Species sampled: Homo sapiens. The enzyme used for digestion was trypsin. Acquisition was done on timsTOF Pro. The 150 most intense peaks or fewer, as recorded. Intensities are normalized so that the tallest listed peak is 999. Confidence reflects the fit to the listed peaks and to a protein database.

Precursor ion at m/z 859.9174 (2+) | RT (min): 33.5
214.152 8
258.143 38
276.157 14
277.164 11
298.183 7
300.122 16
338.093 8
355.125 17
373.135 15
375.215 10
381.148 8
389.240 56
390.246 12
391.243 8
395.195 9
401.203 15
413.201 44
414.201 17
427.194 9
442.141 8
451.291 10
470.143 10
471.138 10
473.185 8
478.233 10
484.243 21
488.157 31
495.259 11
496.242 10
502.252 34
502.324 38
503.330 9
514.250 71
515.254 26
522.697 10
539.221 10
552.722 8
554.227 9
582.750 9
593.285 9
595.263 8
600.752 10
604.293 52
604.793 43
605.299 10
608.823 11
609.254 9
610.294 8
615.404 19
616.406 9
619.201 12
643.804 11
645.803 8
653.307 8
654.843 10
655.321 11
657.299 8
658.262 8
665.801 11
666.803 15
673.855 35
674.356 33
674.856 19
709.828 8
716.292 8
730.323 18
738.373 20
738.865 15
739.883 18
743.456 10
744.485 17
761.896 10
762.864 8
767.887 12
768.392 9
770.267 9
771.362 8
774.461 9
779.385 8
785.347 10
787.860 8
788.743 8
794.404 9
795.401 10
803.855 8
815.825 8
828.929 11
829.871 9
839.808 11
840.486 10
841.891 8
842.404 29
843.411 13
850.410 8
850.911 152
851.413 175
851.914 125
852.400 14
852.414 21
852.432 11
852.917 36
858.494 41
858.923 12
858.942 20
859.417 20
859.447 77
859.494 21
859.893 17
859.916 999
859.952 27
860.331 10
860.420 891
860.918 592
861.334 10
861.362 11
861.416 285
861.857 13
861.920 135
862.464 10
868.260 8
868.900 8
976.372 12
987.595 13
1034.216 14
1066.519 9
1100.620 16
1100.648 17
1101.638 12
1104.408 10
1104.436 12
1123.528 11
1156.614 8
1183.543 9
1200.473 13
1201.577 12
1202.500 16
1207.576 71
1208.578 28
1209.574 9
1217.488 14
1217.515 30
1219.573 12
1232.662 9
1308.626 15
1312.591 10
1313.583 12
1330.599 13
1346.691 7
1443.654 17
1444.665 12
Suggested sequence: ENEDMNKDQILLEK - confident
Elemental formula: C71H119N19O28S
Theoretical neutral mass: 1717.8193 Da
Matched intensity: 70%
Bonds covered: 10 of 13
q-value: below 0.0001
Protein match: Septin-2 (SEPTIN2, Q15019)
Protein positions: 312-325
Species: Homo sapiens
Precursor neutral mass: 1717.820 Da
Specificity: one end was not made by the enzyme
Order taken from the database: N6-D8, E13-K14
Marked peaks: 258.143 (y2-H2O+) | 276.157 (y2+) | 355.125 (b3-H2O+) | 373.135 (b3+) | 389.240 (y3+) | 390.246 (y3+ iso1) | 470.143 (b4-H2O+) | 471.138 (b4-NH3+) | 488.157 (b4+) | 502.324 (y4+) | 503.330 (y4+ iso1) | 552.722 (b9++) | 600.752 (b10-NH3++) | 609.254 (b10++) | 615.404 (y5+) | 616.406 (y5+ iso1) | 619.201 (b5+) | 657.299 (b11-NH3++) | 665.801 (b11++) | 673.855 (y11++) | 674.356 (y11++ iso1) | 674.856 (y11++ iso2) | 738.373 (y12++) | 743.456 (y6+) | 795.401 (y13++) | 840.486 (y7-H2O+) | 850.911 (p-H2O++) | 851.413 (p-NH3++) | 851.914 (p-NH3++ iso1) | 852.414 (p-NH3++ iso2) | 852.917 (p-NH3++ iso3) | 859.916 (p++) | 860.420 (p++ iso1) | 860.918 (p++ iso2) | 861.416 (p++ iso3) | 976.372 (b8+) | 1100.620 (y9+) | 1104.436 (b9+) | 1200.473 (b10-NH3+) | 1217.515 (b10+) | 1312.591 (b11-H2O+) | 1313.583 (b11-NH3+) | 1330.599 (b11+) | 1346.691 (y11+) | 1443.654 (b12+) | 1444.665 (b12+ iso1)